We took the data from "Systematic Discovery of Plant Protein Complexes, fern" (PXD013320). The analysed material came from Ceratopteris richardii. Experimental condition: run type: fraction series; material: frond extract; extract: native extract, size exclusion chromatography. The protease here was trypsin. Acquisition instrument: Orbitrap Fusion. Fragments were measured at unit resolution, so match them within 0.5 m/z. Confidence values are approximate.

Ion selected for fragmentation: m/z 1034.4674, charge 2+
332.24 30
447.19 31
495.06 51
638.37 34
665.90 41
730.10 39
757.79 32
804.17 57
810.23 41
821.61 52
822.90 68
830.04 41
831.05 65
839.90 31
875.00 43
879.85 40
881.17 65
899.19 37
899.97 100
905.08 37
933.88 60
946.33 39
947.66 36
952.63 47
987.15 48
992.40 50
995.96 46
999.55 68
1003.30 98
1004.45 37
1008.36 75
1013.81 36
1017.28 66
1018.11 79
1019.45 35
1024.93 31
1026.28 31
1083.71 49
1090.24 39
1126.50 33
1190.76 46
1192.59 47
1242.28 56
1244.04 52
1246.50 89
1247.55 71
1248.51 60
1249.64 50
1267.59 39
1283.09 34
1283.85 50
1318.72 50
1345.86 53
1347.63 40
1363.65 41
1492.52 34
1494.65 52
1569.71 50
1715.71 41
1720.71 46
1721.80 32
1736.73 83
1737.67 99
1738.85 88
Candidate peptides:
1. EYGLIFVGSNGHSPDYPSE	0.90
PTMs: none; Elemental formula: C93H130N22O32; Cleavages seen: 4 of 18; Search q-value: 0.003; Source protein: Cupin type-2 domain-containing protein (KP509_07G073300, A0A8T2UB66); Measured neutral mass: 2066.920 Da; Order not shown by the fragments: E1-I5, F6-V7, G8-D15, P17-E19
Marked peaks:
mz,ion
332.24,y3+
495.06,y4+
1246.50,y12+
1247.55,y12+ isotope
1492.52,y14+
1736.73,b16+
1737.67,b16+ isotope